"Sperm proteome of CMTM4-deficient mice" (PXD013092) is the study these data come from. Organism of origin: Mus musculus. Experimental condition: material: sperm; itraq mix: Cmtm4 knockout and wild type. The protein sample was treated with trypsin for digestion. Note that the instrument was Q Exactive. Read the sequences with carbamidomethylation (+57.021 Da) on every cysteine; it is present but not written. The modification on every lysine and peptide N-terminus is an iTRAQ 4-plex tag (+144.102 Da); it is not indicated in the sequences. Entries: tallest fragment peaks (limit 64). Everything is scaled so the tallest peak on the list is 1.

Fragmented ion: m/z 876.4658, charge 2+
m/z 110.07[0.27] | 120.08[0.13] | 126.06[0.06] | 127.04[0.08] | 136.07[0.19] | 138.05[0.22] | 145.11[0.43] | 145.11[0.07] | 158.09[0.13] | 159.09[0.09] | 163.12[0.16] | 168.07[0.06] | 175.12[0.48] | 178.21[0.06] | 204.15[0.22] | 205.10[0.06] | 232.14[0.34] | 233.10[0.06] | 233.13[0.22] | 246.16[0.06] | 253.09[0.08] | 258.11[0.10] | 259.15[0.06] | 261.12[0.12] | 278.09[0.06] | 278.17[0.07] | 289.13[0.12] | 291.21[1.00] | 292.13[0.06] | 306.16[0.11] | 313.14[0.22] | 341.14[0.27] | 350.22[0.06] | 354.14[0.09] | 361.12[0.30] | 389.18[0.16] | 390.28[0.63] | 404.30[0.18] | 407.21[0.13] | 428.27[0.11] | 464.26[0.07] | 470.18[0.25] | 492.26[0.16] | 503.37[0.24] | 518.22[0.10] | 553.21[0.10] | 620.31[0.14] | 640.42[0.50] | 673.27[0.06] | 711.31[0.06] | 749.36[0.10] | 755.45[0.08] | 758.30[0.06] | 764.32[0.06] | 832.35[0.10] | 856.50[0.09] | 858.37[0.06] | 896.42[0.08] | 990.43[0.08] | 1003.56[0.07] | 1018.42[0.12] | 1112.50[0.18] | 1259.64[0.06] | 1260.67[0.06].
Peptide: SPYQEFTDHLVK
Confidence: 99%
Modified residues: only the fixed ones
Calculated mass: 1750.9134 Da
Share of listed intensity explained: 58%
Cleavages seen: 10 of 11
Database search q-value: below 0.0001
Observed mass: 1750.917 Da
Stretches of unproven order: P2-Y3
Assignments:
imm. H 110.07
imm. F 120.08
imm. Y 136.07
whole tag 145.11
a1 204.15
b1 232.14
int. PY-CO 233.13
int. DH 253.09
int. QE 258.11
int. PY 261.12
y1 291.21
int. YQ 292.13
int. HLV 350.22
int. TDH 354.14
int. PYQ 389.18
y2 390.28
a3 464.26
b3 492.26
y3 503.37
int. PYQE 518.22
b4 620.31
y4 640.42
b5 749.36
y5 755.45
y6 856.50
b6 896.42
y7 1003.56
b8 1112.50
y9 1260.67